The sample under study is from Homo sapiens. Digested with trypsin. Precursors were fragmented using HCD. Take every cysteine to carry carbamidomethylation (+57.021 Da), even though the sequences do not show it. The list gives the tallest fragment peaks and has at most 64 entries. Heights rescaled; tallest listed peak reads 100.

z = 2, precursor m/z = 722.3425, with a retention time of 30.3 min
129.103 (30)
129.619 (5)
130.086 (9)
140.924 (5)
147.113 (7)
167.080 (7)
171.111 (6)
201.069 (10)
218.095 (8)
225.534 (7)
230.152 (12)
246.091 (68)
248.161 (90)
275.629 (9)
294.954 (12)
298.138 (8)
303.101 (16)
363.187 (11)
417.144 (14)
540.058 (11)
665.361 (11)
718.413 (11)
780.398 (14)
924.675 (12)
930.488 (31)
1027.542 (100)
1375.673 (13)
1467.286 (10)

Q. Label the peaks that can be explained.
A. 1027.542 -> y(9), 248.161 -> y(2), 246.091 -> MN internal, 930.488 -> y(8), 129.103 -> y(1)-H2O, 303.101 -> b(2), 417.144 -> b(3), 230.152 -> y(2)-H2O, 363.187 -> y(3), 665.361 -> PPDNIK internal, 718.413 -> y(6), 130.086 -> y(1)-NH3, 218.095 -> MN-CO internal, 147.113 -> y(1)

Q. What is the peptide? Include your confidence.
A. [Acetyl]-EMNPPDNIKDTK (very high)

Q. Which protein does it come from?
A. Interleukin-18 (IL18, Q14116), residues 121 to 132.

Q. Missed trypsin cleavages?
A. 1: after K9.

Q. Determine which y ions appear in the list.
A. y1, y2, y3, y6, y8 and y9.

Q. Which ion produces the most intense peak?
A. m/z 1027.542 represents y(9), namely the last 9 residues (PPDNIKDTK), charge 1+.